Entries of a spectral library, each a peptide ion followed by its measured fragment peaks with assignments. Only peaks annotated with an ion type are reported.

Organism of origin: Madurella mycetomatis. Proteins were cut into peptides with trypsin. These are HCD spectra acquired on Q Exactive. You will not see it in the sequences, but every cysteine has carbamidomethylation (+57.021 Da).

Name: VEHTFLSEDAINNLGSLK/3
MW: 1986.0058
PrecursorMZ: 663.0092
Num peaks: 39
147.112 21 y1
189.087 11 internal-SE-CO
199.071 8 internal-SE-H2O
201.124 18 a2
217.082 20 internal-SE
221.103 11 internal-HT-H2O
228.134 18 internal-IN
229.093 29 internal-NN
229.118 8 b2
239.114 18 internal-HT
240.134 11 internal-LGS-H2O
258.144 11 internal-LGS
260.196 13 y2
267.109 11 internal-EH
332.107 15 internal-SED
342.178 19 internal-INN
347.229 16 y3
348.166 8 b3-H2O
366.178 32 b3
404.250 53 y4
449.213 20 b4-H2O
467.222 27 b4
499.267 9 internal-HTFL
517.335 29 y5
596.281 26 b5-H2O
631.377 27 y6
709.369 10 b6-H2O
727.378 37 b6
728.386 37 y7-NH3
745.420 100 y7
796.398 15 b7-H2O
814.406 17 b7
858.507 30 y8
929.538 8 y9
1040.471 8 b9-H2O
1044.567 8 y10
1058.477 27 b9
1111.500 8 b10-H2O
1129.512 20 b10
Confidence: very strong